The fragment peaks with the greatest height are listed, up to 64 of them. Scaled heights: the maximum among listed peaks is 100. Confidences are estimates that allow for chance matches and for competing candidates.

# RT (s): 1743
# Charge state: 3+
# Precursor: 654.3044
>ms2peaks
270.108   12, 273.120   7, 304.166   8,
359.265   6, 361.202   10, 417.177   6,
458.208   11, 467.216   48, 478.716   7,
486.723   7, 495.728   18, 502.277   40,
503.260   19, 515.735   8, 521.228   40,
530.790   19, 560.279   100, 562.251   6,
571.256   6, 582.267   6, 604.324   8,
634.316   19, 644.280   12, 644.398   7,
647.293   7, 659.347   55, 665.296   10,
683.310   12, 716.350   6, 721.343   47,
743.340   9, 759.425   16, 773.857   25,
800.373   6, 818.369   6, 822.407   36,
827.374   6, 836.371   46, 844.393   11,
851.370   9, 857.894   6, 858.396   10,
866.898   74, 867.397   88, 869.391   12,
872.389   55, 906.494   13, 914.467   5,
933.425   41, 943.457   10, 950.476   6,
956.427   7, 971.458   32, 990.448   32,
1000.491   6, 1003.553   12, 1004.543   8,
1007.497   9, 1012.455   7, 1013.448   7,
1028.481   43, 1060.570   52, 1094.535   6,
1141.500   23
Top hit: DLWDRGEVGPDSLC[+57.0215]WR
Assignment confidence: 0.99
Competing matches: none in contention
PTMs: carbamidomethylation on C14; Formula: C85H125N25O27S; Cleavages seen: 12 of 15; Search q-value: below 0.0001; Precursor neutral mass: 1959.891 Da; Stretches of unproven order: D1-L2, R5-G6, W15-R16
Annotated peaks: 361.202 = y2 | 521.228 = y3 | 634.316 = y4 | 721.343 = y5 | 836.371 = y6 | 933.425 = y7 | 467.216 = y7 2+ | 990.448 = y8 | 495.728 = y8 2+ | 716.350 = y12 2+ | 773.857 = y13 2+ | 866.898 = y14 2+ | 743.340 = b6 | 872.389 = b7 | 971.458 = b8 | 1028.481 = b9 | 818.369 = y6-H2O | 458.208 = y7-H2O 2+ | 486.723 = y8-H2O 2+ | 857.894 = y14-H2O 2+ | 844.393 = a7 | 943.457 = a8 | 1000.491 = a9 | 270.108 = internal GPD | 858.396 = y14-H2O 2+ 13C | 867.397 = y14 2+ 13C
Likely co-fragmented peptide: NAHSATTWSGQYVGGAEAR, charge 3, m/z 654.97; its peaks: 503.260 = y5 | 560.279 = y6 | 582.267 = b6 | 659.347 = y7 | 683.310 = b7 | 822.407 = y8 | 869.391 = b8 | 956.427 = b9 | 1007.497 = y10 | 1013.448 = b10 | 1141.500 = b11

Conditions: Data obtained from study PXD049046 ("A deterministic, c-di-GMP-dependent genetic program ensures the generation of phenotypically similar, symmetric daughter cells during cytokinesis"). Organism: Myxococcus xanthus. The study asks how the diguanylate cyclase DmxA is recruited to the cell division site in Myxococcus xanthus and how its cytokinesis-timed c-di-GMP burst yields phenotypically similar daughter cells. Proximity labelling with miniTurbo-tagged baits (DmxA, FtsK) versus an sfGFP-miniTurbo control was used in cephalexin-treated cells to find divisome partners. The sample: material: cells; treatment: biotin 100 µM and cephalexin 35 µg/ml; time: 4 h; medium: 1% CTT liquid medium; extract: streptavidin enrichment of biotinylated proteins, on-bead tryptic digest. The digesting enzyme was trypsin. Acquisition details: instrument Orbitrap Exploris 480, fragmentation HCD.